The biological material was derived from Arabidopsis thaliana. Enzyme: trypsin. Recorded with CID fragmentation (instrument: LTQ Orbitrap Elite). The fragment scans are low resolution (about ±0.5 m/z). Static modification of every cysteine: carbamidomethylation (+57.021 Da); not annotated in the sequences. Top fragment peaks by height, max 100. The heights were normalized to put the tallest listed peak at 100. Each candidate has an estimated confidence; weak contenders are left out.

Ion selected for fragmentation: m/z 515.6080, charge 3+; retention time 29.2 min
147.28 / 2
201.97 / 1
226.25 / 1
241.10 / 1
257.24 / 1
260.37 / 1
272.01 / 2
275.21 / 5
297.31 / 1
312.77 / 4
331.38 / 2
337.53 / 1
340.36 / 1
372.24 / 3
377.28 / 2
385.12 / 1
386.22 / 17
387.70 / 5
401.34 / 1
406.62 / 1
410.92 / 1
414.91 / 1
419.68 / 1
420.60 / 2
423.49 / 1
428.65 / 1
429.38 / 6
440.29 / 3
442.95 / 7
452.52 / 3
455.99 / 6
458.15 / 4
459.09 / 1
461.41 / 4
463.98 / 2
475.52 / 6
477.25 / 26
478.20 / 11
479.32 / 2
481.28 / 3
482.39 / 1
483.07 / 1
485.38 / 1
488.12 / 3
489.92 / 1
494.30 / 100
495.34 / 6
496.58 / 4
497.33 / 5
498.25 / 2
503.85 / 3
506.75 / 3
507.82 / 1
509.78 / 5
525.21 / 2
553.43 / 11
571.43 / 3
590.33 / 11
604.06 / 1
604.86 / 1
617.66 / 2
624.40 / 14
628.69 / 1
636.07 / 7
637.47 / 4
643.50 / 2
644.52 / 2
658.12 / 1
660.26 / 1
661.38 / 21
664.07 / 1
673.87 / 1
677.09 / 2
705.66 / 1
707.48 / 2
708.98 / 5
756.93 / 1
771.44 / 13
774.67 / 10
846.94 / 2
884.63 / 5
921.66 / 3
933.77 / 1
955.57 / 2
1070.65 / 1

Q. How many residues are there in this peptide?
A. It contains 14 residues.

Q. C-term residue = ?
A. Lysine, written K.

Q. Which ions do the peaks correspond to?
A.
y13+++ 477.25
y6 661.38
b7++ 386.22
b6 624.40
b7 771.44
b5 or y10++ 553.43
y5 590.33
y7 774.67
b8++ 442.95
b12++ 636.07
y2 275.21
b8 884.63
y7++ 387.70
y12++ 637.47
y8++ 461.41
b6++ 312.77
b11++ 571.43
y8 921.66
b4 440.29
b7-H2O++ 377.28

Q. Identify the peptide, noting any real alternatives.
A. DRPAIAM[Oxidation]IADAEKK
Confidence: 0.99